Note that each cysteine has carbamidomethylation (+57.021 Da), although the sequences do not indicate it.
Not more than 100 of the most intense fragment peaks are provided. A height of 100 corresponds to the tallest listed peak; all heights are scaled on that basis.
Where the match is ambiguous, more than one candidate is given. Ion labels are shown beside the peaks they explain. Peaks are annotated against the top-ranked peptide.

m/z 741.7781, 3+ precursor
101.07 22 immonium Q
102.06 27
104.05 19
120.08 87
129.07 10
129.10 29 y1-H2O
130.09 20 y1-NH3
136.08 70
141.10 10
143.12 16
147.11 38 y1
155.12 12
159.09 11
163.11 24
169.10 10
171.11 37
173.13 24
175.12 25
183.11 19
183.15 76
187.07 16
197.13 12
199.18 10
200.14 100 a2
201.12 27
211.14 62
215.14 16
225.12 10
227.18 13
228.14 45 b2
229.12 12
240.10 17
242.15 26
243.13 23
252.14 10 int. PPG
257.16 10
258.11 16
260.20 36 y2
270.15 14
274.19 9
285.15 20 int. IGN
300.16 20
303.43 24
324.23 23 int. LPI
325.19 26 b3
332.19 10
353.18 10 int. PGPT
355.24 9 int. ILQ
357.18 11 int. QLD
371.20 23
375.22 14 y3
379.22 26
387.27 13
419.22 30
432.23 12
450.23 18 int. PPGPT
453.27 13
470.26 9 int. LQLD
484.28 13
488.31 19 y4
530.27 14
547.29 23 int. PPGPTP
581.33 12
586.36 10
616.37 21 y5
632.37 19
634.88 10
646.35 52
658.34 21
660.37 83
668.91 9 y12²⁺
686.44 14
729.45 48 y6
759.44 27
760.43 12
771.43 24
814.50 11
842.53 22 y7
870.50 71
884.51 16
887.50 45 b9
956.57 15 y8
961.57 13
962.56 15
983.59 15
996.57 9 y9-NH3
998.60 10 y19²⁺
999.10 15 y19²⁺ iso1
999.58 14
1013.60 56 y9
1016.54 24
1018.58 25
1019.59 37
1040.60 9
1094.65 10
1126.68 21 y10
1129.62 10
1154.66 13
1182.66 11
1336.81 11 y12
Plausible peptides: {"NLPPGPTPLPIIGNILQLDLK": "99%"}
Formula: C104H175N25O28 | Matched intensity: 33% | Cleavages seen: 13 of 20 | Order not fixed by the main ion series: N1-L2, P4-L9, P10-I11

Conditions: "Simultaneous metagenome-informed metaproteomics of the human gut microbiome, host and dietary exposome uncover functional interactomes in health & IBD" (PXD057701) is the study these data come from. The study's record names Homo sapiens and Mus musculus. Stool lysed in 5% SDS, S-trap tryptic digestion, Oasis HLB cleanup; nanoUPLC HSS T3 C18, 155 min gradient; Q Exactive HF-X data-dependent Top10 label-free acquisition. Proteins were digested with trypsin. Fragmentation method: HCD.